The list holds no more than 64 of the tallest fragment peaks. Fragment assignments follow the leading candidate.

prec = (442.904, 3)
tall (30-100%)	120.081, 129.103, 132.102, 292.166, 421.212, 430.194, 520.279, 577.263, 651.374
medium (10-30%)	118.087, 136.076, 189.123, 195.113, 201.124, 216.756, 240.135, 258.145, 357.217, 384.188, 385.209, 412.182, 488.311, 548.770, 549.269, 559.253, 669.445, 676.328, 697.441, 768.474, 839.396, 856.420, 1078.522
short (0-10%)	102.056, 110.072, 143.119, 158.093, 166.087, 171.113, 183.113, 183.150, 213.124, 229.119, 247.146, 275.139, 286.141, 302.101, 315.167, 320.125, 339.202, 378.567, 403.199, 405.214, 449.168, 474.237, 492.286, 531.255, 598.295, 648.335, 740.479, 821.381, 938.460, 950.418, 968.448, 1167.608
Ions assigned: 577.263 -> b5; 120.081 -> imm. F; 132.102 -> y1; 651.374 -> y5; 520.279 -> int VYKE; 292.166 -> int YK; 421.212 -> int YKE; 430.194 -> b4; 136.076 -> imm. Y; 839.396 -> b7; 676.328 -> b6; 549.269 -> a5; 488.311 -> y4; 548.770 -> b9^2+; 1078.522 -> b9-H2O; 559.253 -> b5-H2O; 412.182 -> b4-H2O; 240.135 -> b2-H2O; 258.145 -> b2; 201.124 -> int EV-CO; 357.217 -> int KEV; 821.381 -> b7-H2O; 229.119 -> int EV; 648.335 -> a6; 320.125 -> int GDF; 403.199 -> int YKE-H2O; 315.167 -> b3; 339.202 -> int KEV-H2O; 247.146 -> int FV; 449.168 -> int EGDF; 102.056 -> imm. E; 302.101 -> int EGD
Putative peptide: KEGDFVYKEVI
Estimated confidence: 0.99
Theoretical neutral mass: 1325.6867 Da | Matched intensity: 64% | Protein match: SAM and SH3 domain-containing protein 1 (SASH1, O94885) | Observed mass: 1325.690 Da | Order not shown by the fragments: K1-E2, K8-E9

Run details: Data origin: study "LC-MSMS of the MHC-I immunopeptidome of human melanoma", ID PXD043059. The sample originates from Homo sapiens. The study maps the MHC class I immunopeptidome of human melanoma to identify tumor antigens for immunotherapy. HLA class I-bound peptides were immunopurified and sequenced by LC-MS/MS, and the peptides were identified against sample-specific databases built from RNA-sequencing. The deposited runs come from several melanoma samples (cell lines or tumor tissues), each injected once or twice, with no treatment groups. The samples were not digested with a protease. The mass spectrometer used for acquisition was orbitrap.